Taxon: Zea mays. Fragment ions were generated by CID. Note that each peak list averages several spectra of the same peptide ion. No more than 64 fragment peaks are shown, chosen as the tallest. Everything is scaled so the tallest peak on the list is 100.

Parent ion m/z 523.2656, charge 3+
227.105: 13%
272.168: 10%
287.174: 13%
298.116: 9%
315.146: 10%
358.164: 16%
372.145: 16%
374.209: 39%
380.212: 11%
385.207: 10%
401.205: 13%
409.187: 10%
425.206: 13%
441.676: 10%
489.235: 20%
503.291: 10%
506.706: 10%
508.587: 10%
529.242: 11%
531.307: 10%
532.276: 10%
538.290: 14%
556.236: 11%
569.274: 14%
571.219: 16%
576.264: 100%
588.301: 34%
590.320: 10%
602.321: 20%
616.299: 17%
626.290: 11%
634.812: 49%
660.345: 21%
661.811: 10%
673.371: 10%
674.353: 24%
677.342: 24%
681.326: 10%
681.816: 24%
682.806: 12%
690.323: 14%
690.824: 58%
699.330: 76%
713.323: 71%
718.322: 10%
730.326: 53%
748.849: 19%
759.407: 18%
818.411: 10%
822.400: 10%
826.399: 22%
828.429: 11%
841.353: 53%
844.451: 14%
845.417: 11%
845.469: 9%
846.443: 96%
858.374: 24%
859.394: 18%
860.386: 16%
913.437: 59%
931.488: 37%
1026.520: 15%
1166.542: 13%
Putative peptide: AVENQLSLHSN[+0.9840]GAAR [0.99]
PTMs: deamidation on N11; Formula: C64H106N22O24; Cleavages seen: 11 of 14
Annotation:
* 576.26 = y6
* 699.33 = y13++
* 713.32 = y7
* 913.44 = y9
* 690.82 = y13-NH3++
* 634.81 = y12++
* 374.21 = y4
* 826.40 = y8
* 489.24 = y5
* 372.15 = internal-ENQ
* 1026.52 = y10
* 690.32 = y13-H2O++
* 569.27 = y11-NH3++
* 425.21 = internal-SLHS
* 626.29 = b12++
* 661.81 = b13++